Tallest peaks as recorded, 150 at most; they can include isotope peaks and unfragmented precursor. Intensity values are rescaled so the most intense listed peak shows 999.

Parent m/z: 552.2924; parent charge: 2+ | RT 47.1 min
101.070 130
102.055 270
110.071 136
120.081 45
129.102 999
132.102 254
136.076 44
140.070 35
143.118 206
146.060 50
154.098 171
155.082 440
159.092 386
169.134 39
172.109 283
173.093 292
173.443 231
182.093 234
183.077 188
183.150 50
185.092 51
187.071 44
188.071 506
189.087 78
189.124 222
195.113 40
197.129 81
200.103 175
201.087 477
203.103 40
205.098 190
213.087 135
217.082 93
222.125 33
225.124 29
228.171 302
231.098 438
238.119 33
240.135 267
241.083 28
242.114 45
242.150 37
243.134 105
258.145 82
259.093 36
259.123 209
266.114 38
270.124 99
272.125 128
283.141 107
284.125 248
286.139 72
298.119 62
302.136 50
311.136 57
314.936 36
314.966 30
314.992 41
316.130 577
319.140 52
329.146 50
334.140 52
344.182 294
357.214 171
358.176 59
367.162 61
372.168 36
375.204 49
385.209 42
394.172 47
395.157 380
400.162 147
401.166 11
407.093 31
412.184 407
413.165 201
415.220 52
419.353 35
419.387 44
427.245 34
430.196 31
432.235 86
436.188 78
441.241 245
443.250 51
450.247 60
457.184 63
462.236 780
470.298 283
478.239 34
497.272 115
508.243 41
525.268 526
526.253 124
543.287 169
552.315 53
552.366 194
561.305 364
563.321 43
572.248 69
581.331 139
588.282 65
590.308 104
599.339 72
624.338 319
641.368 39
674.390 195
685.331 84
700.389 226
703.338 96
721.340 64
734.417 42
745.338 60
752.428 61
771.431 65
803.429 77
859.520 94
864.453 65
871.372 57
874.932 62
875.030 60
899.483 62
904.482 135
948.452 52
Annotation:
mz,ion
205.098,y1
334.140,y2
462.236,y3
561.305,y4
674.390,y5
803.429,y6
904.482,y7
200.103,b2
430.196,b4
899.483,b8
450.247,b8²⁺
316.130,y2-H2O
182.093,b2-H2O
183.077,b2-NH3
283.141,b3-H2O
284.125,b3-NH3
412.184,b4-H2O
413.165,b4-NH3
525.268,b5-H2O
526.253,b5-NH3
624.338,b6-H2O
752.428,b7-H2O
441.241,b8-H2O²⁺
101.070,a1
172.109,a2
302.136,int(ATE)
344.182,int(TEI)
357.214,int(VKE)
415.220,int(ATEI)
443.250,int(TEIV)
470.298,int(EIVK)
102.055,imm. E
159.092,imm. W
Putative peptide: QATEIVKEW (very high)
Mods: none; Calculated mass: 1102.5659 Da; Error: +4.0 ppm; Bond coverage: 7 of 8; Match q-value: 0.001; Protein: Paraneoplastic antigen Ma2 (PNMA2, Q9UL42); Position in protein: 187-195; Species: Homo sapiens; Precursor neutral mass: 1102.570 Da; Order not shown by the fragments: Q1-A2

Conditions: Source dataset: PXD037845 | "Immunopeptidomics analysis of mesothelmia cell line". The sample under study is from Homo sapiens. The peptides under study were measured in the absence of a protease digestion step. Data were collected on Orbitrap Fusion.